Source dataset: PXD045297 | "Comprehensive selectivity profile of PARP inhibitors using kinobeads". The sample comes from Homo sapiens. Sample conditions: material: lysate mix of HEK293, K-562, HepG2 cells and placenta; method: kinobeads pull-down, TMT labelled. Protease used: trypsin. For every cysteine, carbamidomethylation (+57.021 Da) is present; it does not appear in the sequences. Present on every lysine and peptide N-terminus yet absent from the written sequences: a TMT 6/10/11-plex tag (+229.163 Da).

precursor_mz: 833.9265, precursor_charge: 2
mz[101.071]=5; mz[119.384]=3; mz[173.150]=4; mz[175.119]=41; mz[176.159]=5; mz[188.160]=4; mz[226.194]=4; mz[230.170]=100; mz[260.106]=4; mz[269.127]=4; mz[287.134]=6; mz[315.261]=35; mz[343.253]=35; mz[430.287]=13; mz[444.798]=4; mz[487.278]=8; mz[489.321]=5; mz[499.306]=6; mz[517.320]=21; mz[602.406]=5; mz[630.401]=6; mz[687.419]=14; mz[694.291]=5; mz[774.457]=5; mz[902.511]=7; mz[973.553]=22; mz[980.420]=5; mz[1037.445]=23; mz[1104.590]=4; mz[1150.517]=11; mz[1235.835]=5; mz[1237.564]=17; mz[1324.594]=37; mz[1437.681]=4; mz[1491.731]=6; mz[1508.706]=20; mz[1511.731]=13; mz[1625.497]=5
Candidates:
- ISSLGSQAMQMER (99%)
Modified residues: only the fixed ones
Molecular formula: C65[13C]4H120N19[15N]O23S2
Error: +0.2 ppm
Share of listed intensity explained: 83%
Bond coverage: 10 of 12
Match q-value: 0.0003
Protein: Breakpoint cluster region protein (BCR, P11274)
Protein's organism: Homo sapiens
Fragment annotation: 101.07 immonium Q, 175.12 y1, 230.17 intact tag, 260.11 internal-MQ, 287.13 y2-NH3, 315.26 a1, 343.25 b1, 430.29 b2, 489.32 a3, 499.31 b3-H2O, 517.32 b3, 602.41 a4, 630.40 b4, 687.42 b5, 694.29 y5, 774.46 b6, 902.51 b7, 973.55 b8, 980.42 y8, 1037.45 y9, 1104.59 b9, 1150.52 y10, 1237.56 y11, 1324.59 y12